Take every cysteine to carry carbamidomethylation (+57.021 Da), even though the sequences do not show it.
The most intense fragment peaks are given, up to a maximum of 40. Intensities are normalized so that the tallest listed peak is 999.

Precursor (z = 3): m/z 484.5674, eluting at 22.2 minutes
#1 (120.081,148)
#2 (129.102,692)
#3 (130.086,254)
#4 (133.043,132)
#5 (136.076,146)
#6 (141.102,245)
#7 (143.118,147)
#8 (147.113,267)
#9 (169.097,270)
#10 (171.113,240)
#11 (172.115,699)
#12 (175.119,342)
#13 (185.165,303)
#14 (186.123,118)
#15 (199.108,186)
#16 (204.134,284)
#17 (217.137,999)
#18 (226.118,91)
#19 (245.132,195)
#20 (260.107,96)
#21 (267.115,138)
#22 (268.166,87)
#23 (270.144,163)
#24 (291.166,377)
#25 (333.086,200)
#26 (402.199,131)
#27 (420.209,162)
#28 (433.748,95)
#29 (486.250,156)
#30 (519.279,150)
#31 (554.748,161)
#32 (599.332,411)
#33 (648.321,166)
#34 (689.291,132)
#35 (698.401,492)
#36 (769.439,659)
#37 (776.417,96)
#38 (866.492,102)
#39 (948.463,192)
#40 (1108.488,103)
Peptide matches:
1) MLVCGDKEVESGK (confidence 0.99)
PTMs: only the fixed ones | Elemental formula: C59H102N16O22S2 | Calculated monoisotopic mass: 1450.6796 Da | Mass error: +0.5 ppm | Explained intensity: 47% | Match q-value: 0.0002 | Source protein: Threonine--tRNA ligase (thrS, B4ETK6) | Residues: 593-605 | Taxon: Proteus mirabilis | Neutral mass: 1450.680 Da | Order not fixed by the main ion series: M1-L2, G5-D6
Peak assignments: 147.11 (y1+), 204.13 (y2+), 291.17 (y3+), 420.21 (y4+), 519.28 (y5+), 648.32 (y6+), 776.42 (y7+), 948.46 (y9+), 1108.49 (y10+), 554.75 (y10++), 245.13 (b2+), 129.10 (y1-H2O+), 130.09 (y1-NH3+), 186.12 (y2-H2O+), 402.20 (y4-H2O+), 217.14 (a2+), 333.09 (internal CGD), 133.04 (imm C(cam))

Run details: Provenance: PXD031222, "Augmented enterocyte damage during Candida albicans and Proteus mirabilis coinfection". The study's record names Candida albicans and Proteus mirabilis HI4320. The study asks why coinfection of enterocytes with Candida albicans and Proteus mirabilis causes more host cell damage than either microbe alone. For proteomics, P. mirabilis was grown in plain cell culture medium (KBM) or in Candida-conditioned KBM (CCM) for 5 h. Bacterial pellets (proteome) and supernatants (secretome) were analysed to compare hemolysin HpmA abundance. The sample: strain: HI4320; medium: KBM cell culture medium; treatment: none (unconditioned medium); time: 5 h. Digestion of the proteins employed trypsin. The mass spectrometer was Q Exactive HF.